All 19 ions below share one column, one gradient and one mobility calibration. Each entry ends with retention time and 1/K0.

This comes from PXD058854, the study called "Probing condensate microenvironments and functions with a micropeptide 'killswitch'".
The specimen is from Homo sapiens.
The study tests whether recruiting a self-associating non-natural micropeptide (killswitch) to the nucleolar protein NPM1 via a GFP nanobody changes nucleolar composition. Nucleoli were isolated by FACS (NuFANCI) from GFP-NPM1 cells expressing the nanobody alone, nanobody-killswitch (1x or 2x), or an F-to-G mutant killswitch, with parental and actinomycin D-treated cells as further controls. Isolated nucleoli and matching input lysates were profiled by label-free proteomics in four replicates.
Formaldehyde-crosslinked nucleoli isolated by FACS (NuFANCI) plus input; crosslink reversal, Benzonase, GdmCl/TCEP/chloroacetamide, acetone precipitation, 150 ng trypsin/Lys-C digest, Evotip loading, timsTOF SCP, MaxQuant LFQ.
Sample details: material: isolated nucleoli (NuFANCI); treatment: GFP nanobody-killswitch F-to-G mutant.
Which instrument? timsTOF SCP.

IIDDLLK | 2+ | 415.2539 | 31.9 min | 0.776
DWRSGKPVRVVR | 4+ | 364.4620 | 17.2 min | 0.706
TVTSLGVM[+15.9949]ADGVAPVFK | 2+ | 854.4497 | 42.0 min | 1.085
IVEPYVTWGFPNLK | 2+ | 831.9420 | 53.0 min | 1.073
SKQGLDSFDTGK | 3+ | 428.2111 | 18.1 min | 0.763
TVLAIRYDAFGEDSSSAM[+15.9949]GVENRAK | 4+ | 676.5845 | 35.8 min | 0.926
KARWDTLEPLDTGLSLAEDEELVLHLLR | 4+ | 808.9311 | 62.5 min | 1.014
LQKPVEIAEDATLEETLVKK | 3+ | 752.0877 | 39.1 min | 1.033
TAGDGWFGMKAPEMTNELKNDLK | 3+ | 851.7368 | 44.5 min | 1.088
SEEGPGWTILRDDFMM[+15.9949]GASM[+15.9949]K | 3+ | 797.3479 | 47.5 min | 0.916
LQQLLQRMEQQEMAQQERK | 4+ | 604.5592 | 32.9 min | 0.836
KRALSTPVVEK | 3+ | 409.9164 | 14.6 min | 0.763
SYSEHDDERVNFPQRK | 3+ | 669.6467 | 16.3 min | 0.880
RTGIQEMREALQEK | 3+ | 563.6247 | 25.6 min | 0.866
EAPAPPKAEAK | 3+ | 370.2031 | 11.7 min | 0.733
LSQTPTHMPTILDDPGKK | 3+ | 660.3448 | 29.8 min | 0.938
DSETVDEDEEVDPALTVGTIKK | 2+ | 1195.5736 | 34.7 min | 1.295
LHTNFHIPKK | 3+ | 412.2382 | 17.7 min | 0.715
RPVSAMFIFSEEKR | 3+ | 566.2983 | 35.8 min | 0.880